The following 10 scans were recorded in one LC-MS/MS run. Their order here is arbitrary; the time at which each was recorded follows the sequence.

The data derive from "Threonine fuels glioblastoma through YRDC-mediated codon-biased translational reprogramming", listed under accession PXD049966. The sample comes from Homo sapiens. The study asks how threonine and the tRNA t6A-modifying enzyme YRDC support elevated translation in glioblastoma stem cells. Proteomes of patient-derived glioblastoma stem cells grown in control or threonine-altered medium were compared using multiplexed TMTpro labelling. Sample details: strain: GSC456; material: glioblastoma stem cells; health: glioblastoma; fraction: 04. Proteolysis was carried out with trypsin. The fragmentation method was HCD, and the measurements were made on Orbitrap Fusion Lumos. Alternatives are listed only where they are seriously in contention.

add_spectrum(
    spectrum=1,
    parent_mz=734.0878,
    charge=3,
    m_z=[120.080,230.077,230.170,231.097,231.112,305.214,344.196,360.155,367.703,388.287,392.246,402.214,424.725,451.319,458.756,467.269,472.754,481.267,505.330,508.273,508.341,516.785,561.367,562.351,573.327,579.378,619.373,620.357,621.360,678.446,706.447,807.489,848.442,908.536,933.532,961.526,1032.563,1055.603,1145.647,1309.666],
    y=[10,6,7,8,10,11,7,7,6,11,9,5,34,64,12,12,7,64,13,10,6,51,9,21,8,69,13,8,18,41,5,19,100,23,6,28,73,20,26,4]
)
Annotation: y1 +K[TMTpro] = 451.319; y2 +Q = 579.378; y3 +V = 678.446; y4 +E = 807.489; y5 +T = 908.536; y6 +F = 1055.603; b1 +[TMTpro]-S = 392.246; b2 +I = 505.330; b3 +N = 619.373; b5 +DN = 848.442; b6 +I = 961.526; b7 +A = 1032.563; b8 +I = 1145.647; y2-H2O = 561.367; y2-NH3 = 562.351; a6 = 933.532; internal-ND = 230.077; internal-TE = 231.097; imm(F) = 120.080; cleaved tag = 305.214
Top hit: [TMTpro]-SINDNIAIFTEVQK[TMTpro]
Probability correct: 0.99
Eluted at 108.8 min

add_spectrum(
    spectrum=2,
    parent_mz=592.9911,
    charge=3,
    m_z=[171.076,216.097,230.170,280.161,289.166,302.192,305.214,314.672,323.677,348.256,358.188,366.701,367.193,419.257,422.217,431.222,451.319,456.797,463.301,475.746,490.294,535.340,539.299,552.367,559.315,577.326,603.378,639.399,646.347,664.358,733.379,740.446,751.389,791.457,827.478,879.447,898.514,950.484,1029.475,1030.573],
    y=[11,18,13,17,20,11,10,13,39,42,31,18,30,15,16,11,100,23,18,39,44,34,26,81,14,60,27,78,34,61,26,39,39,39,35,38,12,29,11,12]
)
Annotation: y1 +K[TMTpro] = 451.319; y2 +T = 552.367; y3 +S = 639.399; y4 +T = 740.446; y5 +S = 827.478; y6 +A = 898.514; b1 +[TMTpro]-N = 419.257; b2 +A = 490.294; b3 +S = 577.326; b4 +S = 664.358; b5 +S = 751.389; b6 +Q = 879.447; b7 +A = 950.484; y2-NH3 = 535.340; b3-H2O = 559.315; b4-H2O = 646.347; b5-H2O = 733.379; internal-SQ = 216.097; cleaved tag = 305.214
Top hit: [TMTpro]-NASSSQASTSTK[TMTpro]
Probability correct: 0.99
Eluted at 30.2 min

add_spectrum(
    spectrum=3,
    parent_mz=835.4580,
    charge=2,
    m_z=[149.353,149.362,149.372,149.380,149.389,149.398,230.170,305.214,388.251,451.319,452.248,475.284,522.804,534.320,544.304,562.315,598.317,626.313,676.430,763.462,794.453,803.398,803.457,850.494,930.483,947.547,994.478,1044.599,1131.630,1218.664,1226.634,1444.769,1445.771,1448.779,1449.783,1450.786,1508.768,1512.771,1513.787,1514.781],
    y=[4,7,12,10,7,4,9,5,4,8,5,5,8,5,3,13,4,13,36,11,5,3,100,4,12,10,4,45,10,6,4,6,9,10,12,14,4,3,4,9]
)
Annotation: y1 +K[TMTpro] = 451.319; y3 +PQ = 676.430; y4 +S = 763.462; y5 +S = 850.494; y6 +P = 947.547; y7 +P = 1044.599; y7²⁺ = 522.804; y8 +S = 1131.630; y9 +S = 1218.664; b1 +[TMTpro]-M[Oxidation] = 452.248; b3 +SS = 626.313; b7 = 994.478; b2-CH4SO = 475.284; b3-CH4SO = 562.315; b7-CH4SO = 930.483; a3 = 598.317; prec-CH4SO²⁺ = 803.457; cleaved tag = 305.214
Top hit: [TMTpro]-M[Oxidation]SSPPSSPQK[TMTpro]
Probability correct: 0.99
Eluted at 39.9 min

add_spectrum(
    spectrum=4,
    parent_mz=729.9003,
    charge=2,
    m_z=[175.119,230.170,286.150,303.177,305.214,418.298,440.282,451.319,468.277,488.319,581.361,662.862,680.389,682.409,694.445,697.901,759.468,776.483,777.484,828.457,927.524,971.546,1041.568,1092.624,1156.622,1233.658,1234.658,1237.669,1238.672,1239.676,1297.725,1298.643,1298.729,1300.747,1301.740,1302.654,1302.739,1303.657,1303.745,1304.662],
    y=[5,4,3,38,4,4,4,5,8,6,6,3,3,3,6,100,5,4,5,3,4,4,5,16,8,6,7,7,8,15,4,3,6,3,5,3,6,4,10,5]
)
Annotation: y1 +R = 175.119; y2 +Q = 303.177; b1 +[TMTpro]-Y = 468.277; b2 +L = 581.361; b3 +L = 694.445; b7 = 1156.622; y2-NH3 = 286.150; b4-CH4SO = 777.484; b7-CH4SO = 1092.624; a1 = 440.282; prec-CH4SO²⁺ = 697.901; cleaved tag = 305.214
Top hit: [TMTpro]-YLLM[Oxidation]SIDQR
Probability correct: 0.99
Further peaks fit a co-eluting peptide: [TMTpro]-LNVGAPDVTLR, charge 2, m/z 729.93; its peaks: y4 = 488.319; b5 = 759.468; y8 = 828.457; y9 = 927.524; b7 = 971.546; y10 = 1041.568
Eluted at 83.8 min

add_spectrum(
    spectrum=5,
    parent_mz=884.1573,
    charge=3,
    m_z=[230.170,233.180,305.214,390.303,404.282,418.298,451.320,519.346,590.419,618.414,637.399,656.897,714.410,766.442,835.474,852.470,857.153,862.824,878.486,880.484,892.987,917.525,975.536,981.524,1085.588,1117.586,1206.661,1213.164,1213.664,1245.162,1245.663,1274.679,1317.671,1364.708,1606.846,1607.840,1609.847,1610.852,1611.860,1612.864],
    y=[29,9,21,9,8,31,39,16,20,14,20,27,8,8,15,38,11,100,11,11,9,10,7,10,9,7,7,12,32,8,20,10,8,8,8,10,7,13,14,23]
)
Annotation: y1 +K[TMTpro] = 451.320; y2 +W = 637.399; y3 +E = 766.442; y4 +N = 880.484; y5²⁺ +K[TMTpro] = 656.897; y6²⁺ +D = 714.410; y8²⁺ +LE = 835.474; y9²⁺ +D = 892.987; b1 +[TMTpro]-L = 418.298; b2 +T = 519.346; b3 +V = 618.414; b6 +M[Oxidation]TD = 981.524; b6-CH4SO = 917.525; b9-CH4SO = 1274.679; a1 = 390.303; a3 = 590.419; prec-CH4SO³⁺ = 862.824; prec-NH3³⁺ = 878.486; cleaved tag = 305.214
Top hit: [TMTpro]-LTVM[Oxidation]TDLEDK[TMTpro]NEWK[TMTpro]
Probability correct: 0.99
Eluted at 91.4 min

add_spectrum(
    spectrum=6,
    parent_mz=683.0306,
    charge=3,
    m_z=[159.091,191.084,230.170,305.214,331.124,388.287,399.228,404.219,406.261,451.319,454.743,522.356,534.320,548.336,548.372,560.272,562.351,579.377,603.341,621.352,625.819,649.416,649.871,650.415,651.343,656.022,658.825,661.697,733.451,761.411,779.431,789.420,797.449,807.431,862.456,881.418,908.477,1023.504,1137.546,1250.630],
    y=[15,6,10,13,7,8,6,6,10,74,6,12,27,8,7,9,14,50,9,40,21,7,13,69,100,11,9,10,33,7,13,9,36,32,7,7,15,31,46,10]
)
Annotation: y1 +K[TMTpro] = 451.319; y2 +Q = 579.377; y3 +A = 650.415; y4 +M[Oxidation] = 797.449; y4²⁺ = 399.228; b1 +[TMTpro]-T = 406.261; b3 +GA = 534.320; b4 +S = 621.352; b5 +W = 807.431; b6 +T = 908.477; b7 +D = 1023.504; b8 +N = 1137.546; b9 +I = 1250.630; y2-NH3 = 562.351; y4-CH4SO = 733.451; b4-H2O = 603.341; b5-H2O = 789.420; a5 = 779.431; prec-CH4SO³⁺ = 661.697; internal-TDN = 331.124; imm(W) = 159.091; cleaved tag = 305.214
Top hit: [TMTpro]-TGASWTDNIM[Oxidation]AQK[TMTpro]
Probability correct: 0.99
Eluted at 74.8 min

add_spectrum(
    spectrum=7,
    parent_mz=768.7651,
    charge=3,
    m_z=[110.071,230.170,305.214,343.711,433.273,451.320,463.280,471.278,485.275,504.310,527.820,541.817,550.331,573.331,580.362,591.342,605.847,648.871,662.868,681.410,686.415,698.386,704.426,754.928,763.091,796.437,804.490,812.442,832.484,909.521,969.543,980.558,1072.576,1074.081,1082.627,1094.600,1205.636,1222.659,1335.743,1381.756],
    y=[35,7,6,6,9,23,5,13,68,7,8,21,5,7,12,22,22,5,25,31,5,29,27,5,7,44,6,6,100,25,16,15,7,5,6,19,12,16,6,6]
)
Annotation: y1 +K[TMTpro] = 451.320; y2 +E = 580.362; y3 +T = 681.410; y4 +D = 796.437; y5 +I = 909.521; y6 +A = 980.558; y7 +N = 1094.600; y8 +Q = 1222.659; y9 +I = 1335.743; b1 +[TMTpro]-Q = 433.273; b2 +A = 504.310; b3 +S = 591.342; b4 +I = 704.426; b5 +Q = 832.484; b6 +H = 969.543; b6²⁺ = 485.275; b7 +I = 1082.627; b7²⁺ = 541.817; b8²⁺ +Q = 605.847; b9²⁺ +N = 662.868; b10²⁺ +A = 698.386; b11²⁺ +I = 754.928; b12²⁺ +D = 812.442; y8-NH3 = 1205.636; b3-H2O = 573.331; b4-H2O = 686.415; a5 = 804.490; prec-NH3³⁺ = 763.091; imm(H) = 110.071; cleaved tag = 305.214
Top hit: [TMTpro]-QASIQHIQNAIDTEK[TMTpro]
Probability correct: 0.99
Eluted at 72.5 min

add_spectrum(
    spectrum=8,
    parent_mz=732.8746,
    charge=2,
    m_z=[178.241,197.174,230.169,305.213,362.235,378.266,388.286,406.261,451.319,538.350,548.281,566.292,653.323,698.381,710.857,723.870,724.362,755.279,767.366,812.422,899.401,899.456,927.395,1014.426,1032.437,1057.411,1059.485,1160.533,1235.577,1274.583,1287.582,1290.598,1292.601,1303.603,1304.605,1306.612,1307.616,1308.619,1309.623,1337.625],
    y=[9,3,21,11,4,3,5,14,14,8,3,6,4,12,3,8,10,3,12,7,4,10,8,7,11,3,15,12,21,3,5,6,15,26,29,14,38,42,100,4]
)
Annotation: y1 +K[TMTpro] = 451.319; y2 +S = 538.350; y3 +C[Carbamidomethyl] = 698.381; y4 +N = 812.422; y5 +S = 899.456; y6 +C[Carbamidomethyl] = 1059.485; b1 +[TMTpro]-T = 406.261; b2 +C[Carbamidomethyl] = 566.292; b3 +S = 653.323; b4 +N = 767.366; b5 +C[Carbamidomethyl] = 927.395; b6 +S = 1014.426; b2-H2O = 548.281; a1 = 378.266; a5 = 899.401; prec-H2O²⁺ = 723.870; prec-NH3²⁺ = 724.362; cleaved tag = 305.213
Top hit: [TMTpro]-TC[Carbamidomethyl]SNC[Carbamidomethyl]SK[TMTpro]
Probability correct: 0.99
Eluted at 28.0 min

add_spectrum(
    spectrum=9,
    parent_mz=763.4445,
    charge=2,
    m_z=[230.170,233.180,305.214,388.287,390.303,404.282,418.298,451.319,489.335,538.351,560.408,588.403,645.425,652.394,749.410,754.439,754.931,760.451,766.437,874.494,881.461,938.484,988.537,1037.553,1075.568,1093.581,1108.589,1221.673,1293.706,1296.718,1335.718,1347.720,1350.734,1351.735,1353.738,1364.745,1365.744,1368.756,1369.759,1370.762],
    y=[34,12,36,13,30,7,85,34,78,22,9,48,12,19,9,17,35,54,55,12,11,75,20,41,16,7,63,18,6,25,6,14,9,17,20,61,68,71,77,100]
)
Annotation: y1 +K[TMTpro] = 451.319; y2 +S = 538.351; y3 +N = 652.394; y4 +N = 766.437; y5 +D = 881.461; y6 +G = 938.484; y7 +V = 1037.553; y8 +A = 1108.589; b1 +[TMTpro]-L = 418.298; b2 +A = 489.335; b3 +V = 588.403; b4 +G = 645.425; b5 +D = 760.451; b6 +N = 874.494; b7 +N = 988.537; b8 +S = 1075.568; y4-NH3 = 749.410; a1 = 390.303; a3 = 560.408; prec-H2O²⁺ = 754.439; prec-NH3²⁺ = 754.931; cleaved tag = 305.214
Top hit: [TMTpro]-LAVGDNNSK[TMTpro]
Probability correct: 0.99
Eluted at 55.4 min

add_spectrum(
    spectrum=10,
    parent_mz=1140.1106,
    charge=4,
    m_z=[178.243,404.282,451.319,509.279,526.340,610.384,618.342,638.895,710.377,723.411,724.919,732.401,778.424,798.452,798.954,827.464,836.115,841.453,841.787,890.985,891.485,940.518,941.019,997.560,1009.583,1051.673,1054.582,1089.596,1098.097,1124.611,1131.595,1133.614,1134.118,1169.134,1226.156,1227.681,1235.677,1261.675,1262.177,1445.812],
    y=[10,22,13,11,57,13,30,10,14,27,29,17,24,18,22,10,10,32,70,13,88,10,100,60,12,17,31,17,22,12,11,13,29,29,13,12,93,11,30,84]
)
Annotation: y6 = 1009.583; y8 +PE = 1235.677; y8²⁺ = 618.342; y10 +PL = 1445.812; y10²⁺ = 723.411; b1 +[TMTpro]-V = 404.282; b5 = 1051.673; b5²⁺ = 526.340; b7²⁺ +PA = 610.384; b8²⁺ +G = 638.895; b10²⁺ +GD = 724.919; b11²⁺ +F = 798.452; b13²⁺ +GE = 891.485; b14²⁺ +V = 941.019; b15²⁺ +L = 997.560; b16²⁺ +N = 1054.582; b17²⁺ +S = 1098.097; b18²⁺ +A = 1133.614; b19²⁺ +A = 1169.134; b20²⁺ +N = 1226.156; b21²⁺ +A = 1261.675; b18-H2O²⁺ = 1124.611; b11²⁺+i = 798.954; b18²⁺+i = 1134.118; b21²⁺+i = 1262.177
Top hit: [TMTpro]-VGGTK[TMTpro]PAGGDFGEVLNSAANASATTTEPLPEK[TMTpro]TQESL
Probability correct: 0.99
Eluted at 109.6 min